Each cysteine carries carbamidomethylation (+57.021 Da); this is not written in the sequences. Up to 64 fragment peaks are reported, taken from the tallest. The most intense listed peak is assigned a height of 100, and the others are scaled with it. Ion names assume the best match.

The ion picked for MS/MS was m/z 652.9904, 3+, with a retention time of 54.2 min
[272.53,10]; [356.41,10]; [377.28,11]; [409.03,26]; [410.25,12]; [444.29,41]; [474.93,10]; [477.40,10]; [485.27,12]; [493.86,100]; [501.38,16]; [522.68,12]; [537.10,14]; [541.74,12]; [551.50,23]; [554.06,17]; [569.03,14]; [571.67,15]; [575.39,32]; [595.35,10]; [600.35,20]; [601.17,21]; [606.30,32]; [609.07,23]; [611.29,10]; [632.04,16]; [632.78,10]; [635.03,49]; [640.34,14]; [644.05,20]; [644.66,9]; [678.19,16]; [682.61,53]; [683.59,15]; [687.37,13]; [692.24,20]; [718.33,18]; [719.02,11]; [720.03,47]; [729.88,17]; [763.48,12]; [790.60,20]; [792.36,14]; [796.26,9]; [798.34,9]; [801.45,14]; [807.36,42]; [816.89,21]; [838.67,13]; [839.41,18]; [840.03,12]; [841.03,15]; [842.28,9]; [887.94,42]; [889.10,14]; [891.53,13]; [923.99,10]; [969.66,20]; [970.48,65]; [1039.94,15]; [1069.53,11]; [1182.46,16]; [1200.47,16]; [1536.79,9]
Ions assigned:
ion	m/z
y_8	970.48
y_7	807.36
y_11++	606.30
y_6	692.24
a_6	718.33
y_9	1069.53
y_3	377.28
y_5	595.35
Proposed sequence: QEDFILAAVYDPFATEK
How sure: firm, 99%
Other contenders: none
PTMs: none; Elemental formula: C91H133N19O29; Theoretical neutral mass: 1955.9517 Da; Precursor mass error: -1.2 ppm; Intensity explained: 16%; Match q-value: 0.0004; From protein: 4-hydroxy-tetrahydrodipicolinate reductase (dapB, A0A2T5ILL8); Organism: Trichococcus patagoniensis; Observed mass: 1955.949 Da

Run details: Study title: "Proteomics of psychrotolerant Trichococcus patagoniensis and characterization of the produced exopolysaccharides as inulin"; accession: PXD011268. The material is from Trichococcus patagoniensis. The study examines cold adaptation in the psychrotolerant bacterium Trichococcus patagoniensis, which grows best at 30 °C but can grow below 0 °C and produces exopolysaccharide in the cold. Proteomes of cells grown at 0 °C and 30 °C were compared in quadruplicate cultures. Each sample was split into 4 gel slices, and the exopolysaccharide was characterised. Sample details: strain: DSM 18806T; material: cells; treatment: growth at 30 °C; extract: French press lysate, in-gel tryptic digest; fraction: gel slice c. Digestion of the proteins employed trypsin. Instrument: LTQ Orbitrap; fragmentation: CID. Fragment masses are of low resolution, good to about 0.5 m/z.